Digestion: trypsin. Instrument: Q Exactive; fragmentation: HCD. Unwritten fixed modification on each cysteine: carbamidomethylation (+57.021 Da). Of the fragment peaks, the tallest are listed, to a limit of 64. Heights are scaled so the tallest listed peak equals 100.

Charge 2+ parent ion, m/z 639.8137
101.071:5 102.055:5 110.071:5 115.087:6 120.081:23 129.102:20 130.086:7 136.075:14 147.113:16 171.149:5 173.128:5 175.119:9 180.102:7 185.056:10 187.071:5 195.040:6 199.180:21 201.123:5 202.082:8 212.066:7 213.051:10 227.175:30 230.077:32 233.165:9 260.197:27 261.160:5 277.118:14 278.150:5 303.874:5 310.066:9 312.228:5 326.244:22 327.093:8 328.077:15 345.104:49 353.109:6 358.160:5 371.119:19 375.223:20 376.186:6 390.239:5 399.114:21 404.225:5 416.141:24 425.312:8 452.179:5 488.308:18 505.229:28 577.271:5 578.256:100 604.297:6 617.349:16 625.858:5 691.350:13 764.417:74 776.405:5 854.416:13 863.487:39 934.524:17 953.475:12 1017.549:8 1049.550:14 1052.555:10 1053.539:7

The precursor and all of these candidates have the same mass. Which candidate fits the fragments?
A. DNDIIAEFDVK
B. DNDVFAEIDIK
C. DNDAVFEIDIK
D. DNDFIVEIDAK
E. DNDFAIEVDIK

C, DNDAVFEIDIK.

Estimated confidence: 0.99
Fragment ions: {"102.055": "imm E", "120.081": "imm F", "129.102": "y1-H2O", "130.086": "y1-NH3", "147.113": "y1", "187.071": "internal DA", "202.082": "a2", "212.066": "b2-H2O", "213.051": "b2-NH3", "230.077": "b2", "260.197": "y2", "277.118": "internal FE", "327.093": "b3-H2O", "328.077": "b3-NH3", "345.104": "b3", "358.160": "internal EID", "375.223": "y3", "376.186": "internal VFE", "399.114": "b4-NH3", "416.141": "b4", "488.308": "y4", "505.229": "internal FEID", "617.349": "y5", "764.417": "y6", "863.487": "y7", "934.524": "y8", "1049.550": "y9"}